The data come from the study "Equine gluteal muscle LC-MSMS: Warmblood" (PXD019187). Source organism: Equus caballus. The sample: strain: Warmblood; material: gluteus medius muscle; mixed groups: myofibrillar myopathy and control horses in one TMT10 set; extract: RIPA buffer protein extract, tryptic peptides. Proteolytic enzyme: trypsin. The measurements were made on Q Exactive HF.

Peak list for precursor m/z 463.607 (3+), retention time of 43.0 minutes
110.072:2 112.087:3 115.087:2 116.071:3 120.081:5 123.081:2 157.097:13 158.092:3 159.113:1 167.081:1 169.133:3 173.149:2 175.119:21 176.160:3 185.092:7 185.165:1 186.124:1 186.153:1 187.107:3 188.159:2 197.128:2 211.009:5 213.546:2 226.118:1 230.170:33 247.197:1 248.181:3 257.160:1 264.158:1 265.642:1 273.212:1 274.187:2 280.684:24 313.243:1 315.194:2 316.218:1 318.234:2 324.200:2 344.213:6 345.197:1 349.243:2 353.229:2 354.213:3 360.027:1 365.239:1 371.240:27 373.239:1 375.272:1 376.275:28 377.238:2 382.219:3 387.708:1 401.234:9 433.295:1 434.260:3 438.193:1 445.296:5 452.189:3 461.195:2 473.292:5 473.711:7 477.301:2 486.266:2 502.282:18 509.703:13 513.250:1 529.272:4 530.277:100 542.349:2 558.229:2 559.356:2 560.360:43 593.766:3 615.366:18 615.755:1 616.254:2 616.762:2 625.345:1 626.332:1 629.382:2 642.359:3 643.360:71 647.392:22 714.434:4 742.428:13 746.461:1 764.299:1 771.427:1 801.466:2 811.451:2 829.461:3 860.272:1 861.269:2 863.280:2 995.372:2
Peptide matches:
#1 [+229.1629]-NGELVSPSK[+229.1629] 99%
Calculated monoisotopic mass: 1387.8077 Da; Explained intensity: 70%; Bonds covered: 7 of 8; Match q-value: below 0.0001; Organism: Equus caballus; Order taken from the database: P7-S8
Marked peaks: 376.275 (y1), 560.360 (y3), 280.684 (y3 2+), 647.392 (y4), 324.200 (y4 2+), 746.461 (y5), 344.213 (b1), 401.234 (b2), 530.277 (b3), 643.360 (b4), 742.428 (b5), 829.461 (b6), 445.296 (y2-H2O), 542.349 (y3-H2O), 629.382 (y4-H2O), 315.194 (y4-H2O 2+), 513.250 (b3-NH3), 625.345 (b4-H2O), 626.332 (b4-NH3), 811.451 (b6-H2O), 316.218 (a1), 373.239 (a2), 502.282 (a3), 615.366 (a4), 714.434 (a5), 801.466 (a6), 157.097 (int. SP-CO), 159.113 (int. VS-CO), 167.081 (int. SP-H2O), 185.092 (int. SP), 187.107 (int. VS), 230.170 (whole tag)